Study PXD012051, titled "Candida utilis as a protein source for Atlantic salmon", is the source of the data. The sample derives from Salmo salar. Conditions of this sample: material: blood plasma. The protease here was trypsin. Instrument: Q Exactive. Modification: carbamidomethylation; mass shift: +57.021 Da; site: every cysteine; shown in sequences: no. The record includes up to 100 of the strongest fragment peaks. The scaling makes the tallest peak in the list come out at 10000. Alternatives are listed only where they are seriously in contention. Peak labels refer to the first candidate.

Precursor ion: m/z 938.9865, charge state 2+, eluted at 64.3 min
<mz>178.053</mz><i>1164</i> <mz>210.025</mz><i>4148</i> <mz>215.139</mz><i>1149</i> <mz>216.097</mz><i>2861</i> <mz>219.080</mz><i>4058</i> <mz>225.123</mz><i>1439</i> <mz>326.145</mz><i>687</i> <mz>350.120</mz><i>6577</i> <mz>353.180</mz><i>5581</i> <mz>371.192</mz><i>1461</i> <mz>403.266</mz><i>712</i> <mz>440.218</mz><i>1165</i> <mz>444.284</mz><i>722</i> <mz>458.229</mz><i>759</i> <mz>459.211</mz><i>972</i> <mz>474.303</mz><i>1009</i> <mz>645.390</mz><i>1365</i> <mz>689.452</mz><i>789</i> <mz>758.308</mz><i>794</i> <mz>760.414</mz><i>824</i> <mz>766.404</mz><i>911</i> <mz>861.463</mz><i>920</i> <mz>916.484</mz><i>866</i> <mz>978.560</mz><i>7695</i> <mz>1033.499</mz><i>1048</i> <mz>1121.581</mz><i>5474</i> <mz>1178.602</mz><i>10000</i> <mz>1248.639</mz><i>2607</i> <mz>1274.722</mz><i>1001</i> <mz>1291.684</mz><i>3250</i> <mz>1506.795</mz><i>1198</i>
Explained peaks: 215.139 [a_2], 216.097 [int(QS)], 225.123 [b_2-H2O], 353.180 [b_3-H2O], 371.192 [b_3], 403.266 [y_3], 440.218 [b_4-H2O], 645.390 [y_5], 760.414 [y_6], 861.463 [y_7], 1121.581 [y_9], 1178.602 [y_10], 1291.684 [y_11]
Top candidate: ELQSQLGPYTDELKQK (high)
Modifications: none; Chemical formula: C82H133N21O29; Calculated mass: 1875.9578 Da; Bond coverage: 8 of 15; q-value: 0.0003; Protein's organism: Salmo salar; Residues whose order the peaks leave open: E1-Q3, S4-Q5, P8-Y9, E12-L13, K14-K16